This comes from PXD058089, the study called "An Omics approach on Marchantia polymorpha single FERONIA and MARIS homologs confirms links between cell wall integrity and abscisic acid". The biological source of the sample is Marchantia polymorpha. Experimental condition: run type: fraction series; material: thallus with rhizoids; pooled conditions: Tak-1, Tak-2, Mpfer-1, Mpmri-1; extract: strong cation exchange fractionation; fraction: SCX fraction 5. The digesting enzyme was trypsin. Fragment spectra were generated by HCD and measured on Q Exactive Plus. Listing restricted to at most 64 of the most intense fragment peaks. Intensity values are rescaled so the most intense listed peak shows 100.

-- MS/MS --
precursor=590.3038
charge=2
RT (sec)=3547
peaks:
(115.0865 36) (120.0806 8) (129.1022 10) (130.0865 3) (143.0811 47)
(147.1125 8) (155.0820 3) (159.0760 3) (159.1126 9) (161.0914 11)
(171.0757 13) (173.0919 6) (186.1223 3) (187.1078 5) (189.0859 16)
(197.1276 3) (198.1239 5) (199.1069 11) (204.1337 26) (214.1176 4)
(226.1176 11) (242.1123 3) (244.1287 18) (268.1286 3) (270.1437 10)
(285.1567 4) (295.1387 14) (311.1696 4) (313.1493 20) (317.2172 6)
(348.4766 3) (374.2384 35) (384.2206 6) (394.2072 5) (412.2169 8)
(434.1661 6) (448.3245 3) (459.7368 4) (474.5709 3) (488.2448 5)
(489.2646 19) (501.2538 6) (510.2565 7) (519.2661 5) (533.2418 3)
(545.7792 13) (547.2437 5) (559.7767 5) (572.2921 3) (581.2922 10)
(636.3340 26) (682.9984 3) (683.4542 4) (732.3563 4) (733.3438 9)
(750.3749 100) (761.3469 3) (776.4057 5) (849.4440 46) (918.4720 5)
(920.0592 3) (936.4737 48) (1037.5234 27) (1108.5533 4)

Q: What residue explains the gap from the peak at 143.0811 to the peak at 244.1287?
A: The gap is 101.0476, which matches threonine (T), residue mass 101.0477.

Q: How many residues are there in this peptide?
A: The peptide is 12 residues long.

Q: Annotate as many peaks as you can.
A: 147.1125 [y1 +K], 204.1337 [y2 +G], 317.2172 [y3 +L], 374.2384 [y4 +G], 489.2646 [y5 +D], 636.3340 [y6 +F], 750.3749 [y7 +N], 849.4440 [y8 +V], 936.4737 [y9 +S], 1037.5234 [y10 +T], 519.2661 [y10(2+)], 1108.5533 [y11 +A], 143.0811 [b2 +AA], 244.1287 [b3 +T], 129.1022 [y1-18], 130.0865 [y1-17], 186.1223 [y2-18], 187.1078 [y2-17], 733.3438 [y7-17], 918.4720 [y9-18], 459.7368 [y9-18(2+)], 510.2565 [y10-18(2+)], 545.7792 [y11-18(2+)], 226.1176 [b3-18], 313.1493 [b4-18], 412.2169 [b5-18], 115.0865 [a2], 581.2922 [p-18(2+)], 155.0820 [internal AT-18], 161.0914 [internal TS-28], 171.0757 [internal TS-18], 173.0919 [internal AT], 189.0859 [internal TS], 214.1176 [internal VN], 434.1661 [internal NFDG], 120.0806 [F immonium]

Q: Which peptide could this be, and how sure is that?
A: AATSVNFDGLGK (prob. 0.99)

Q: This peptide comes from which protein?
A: Uncharacterized protein (Mp_3g19350, A0AAF6B2I9), residues 1310 to 1321.